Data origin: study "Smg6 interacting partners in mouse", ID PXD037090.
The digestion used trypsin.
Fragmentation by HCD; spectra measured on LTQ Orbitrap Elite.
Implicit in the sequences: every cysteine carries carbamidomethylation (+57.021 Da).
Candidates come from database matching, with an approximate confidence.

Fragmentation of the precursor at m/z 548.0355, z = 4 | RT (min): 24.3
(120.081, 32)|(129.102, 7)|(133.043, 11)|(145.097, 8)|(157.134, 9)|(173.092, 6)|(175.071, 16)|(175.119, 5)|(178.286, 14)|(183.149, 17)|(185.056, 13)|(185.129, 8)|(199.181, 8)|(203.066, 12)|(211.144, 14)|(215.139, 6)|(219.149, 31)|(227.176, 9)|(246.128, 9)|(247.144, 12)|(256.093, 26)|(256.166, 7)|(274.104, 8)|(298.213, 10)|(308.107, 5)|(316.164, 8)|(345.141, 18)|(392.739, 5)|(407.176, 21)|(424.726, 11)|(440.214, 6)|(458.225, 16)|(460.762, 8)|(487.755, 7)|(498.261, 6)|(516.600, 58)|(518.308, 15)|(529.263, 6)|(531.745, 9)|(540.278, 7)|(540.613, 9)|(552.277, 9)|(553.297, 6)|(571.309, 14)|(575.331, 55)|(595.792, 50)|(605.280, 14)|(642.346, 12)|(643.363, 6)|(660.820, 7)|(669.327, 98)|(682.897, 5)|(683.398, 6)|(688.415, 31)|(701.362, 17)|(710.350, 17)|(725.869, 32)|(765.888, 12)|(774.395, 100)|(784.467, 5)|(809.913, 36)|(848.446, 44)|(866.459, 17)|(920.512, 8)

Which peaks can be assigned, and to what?
y8^2 (487.755); y9^2 +E (552.277); y10^2 +S (595.792); y11^2 +F (669.327); y12^2 +L (725.869); y13^2 +P (774.395); y13^3 (516.600); y14^2 +A (809.913); y14^3 (540.278); y15^2 +L (866.459); b2 +DS (203.066); b3 +A (274.104); b4 +A (345.141); b5 +L (458.225); b6 +L (571.309); b7 +A (642.346); y1-H2O (129.102); y11-NH3^2 (660.820); y13-NH3^2 (765.888); b2-H2O (185.056); b3-H2O (256.093); b5-H2O (440.214); b6-H2O (553.297); a2 (175.071); internal-AL-CO (157.134); internal-PL-CO (183.149); internal-AL (185.129); internal-LL-CO (199.181); internal-PL (211.144); internal-LL (227.176); internal-AAL (256.166); internal-ALL (298.213); Imm-F (120.081); y14^3 M+1 (540.613)

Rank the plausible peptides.
DSAALLAPLFSEEEAREGRK
Match confidence: 99%
Alternative assignments: none found

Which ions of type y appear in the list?
y8, y9, y10, y11, y12, y13, y14 and y15.

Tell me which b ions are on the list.
b2, b3, b4, b5, b6 and b7.

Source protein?
Tudor domain-containing protein 6 (Tdrd6, P61407), residues 1991 to 2010.